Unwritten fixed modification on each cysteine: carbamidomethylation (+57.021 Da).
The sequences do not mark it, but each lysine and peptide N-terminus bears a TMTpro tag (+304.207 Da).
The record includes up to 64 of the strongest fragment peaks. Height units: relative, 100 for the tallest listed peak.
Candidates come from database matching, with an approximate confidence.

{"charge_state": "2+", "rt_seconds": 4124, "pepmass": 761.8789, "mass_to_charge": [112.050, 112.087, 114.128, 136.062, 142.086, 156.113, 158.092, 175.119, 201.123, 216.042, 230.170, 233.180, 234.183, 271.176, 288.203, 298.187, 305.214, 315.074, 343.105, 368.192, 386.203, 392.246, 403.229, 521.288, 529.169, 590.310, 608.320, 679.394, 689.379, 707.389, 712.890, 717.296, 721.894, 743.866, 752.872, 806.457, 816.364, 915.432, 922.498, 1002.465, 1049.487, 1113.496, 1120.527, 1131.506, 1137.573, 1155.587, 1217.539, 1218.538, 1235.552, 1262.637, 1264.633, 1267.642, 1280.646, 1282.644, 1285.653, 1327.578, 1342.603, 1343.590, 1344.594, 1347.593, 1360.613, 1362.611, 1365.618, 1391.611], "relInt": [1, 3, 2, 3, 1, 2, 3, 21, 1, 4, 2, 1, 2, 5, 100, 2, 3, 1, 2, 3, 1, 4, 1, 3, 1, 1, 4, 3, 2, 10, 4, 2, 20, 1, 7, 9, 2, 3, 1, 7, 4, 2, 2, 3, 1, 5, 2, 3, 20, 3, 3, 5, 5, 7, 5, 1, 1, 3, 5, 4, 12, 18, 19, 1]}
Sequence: SESVVY[Phospho]ADIR (prob. 99%)
Theoretical neutral mass: 1521.7401 Da; Precursor error: +2.1 ppm; Explained intensity: 63%; Backbone bonds with an ion: 9 of 9; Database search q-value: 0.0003
Peak identities: 288.203 (y2), 175.119 (y1), 1235.552 (b8), 707.389 (b4), 806.457 (b5), 752.872 (prec-18^2+), 1002.465 (y8), 271.176 (y2-17), 608.320 (b3), 1049.487 (b6), 216.042 (imm. Y(ph)), 712.890 (prec-98^2+), 392.246 (b1), 679.394 (a4), 305.214 (intact tag), 1218.538 (b8-18 13C), 158.092 (y1-17), 521.288 (b2), 1131.506 (y9), 915.432 (y7), 112.087 (imm. R-17), 1217.539 (b8-18), 717.296 (y5), 689.379 (b4-18), 816.364 (y6), 343.105 (internal-VY[Phospho]), 1113.496 (y9-18), 1120.527 (b7), 386.203 (y3-17), 403.229 (y3), 529.169 (internal-VY[Phospho]AD), 590.310 (b3-18), 315.074 (internal-Y[Phospho]A)

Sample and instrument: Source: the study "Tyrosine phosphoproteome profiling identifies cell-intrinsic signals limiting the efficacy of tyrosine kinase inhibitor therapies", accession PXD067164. The origin of the sample is Homo sapiens. Sample conditions: material: cultured cancer cells; medium: RPMI-1640 with 10% FBS; extract: phosphotyrosine peptide immunoprecipitation then Fe-NTA enrichment. The proteins underwent trypsin digestion. Acquisition: HCD on Orbitrap Exploris 480.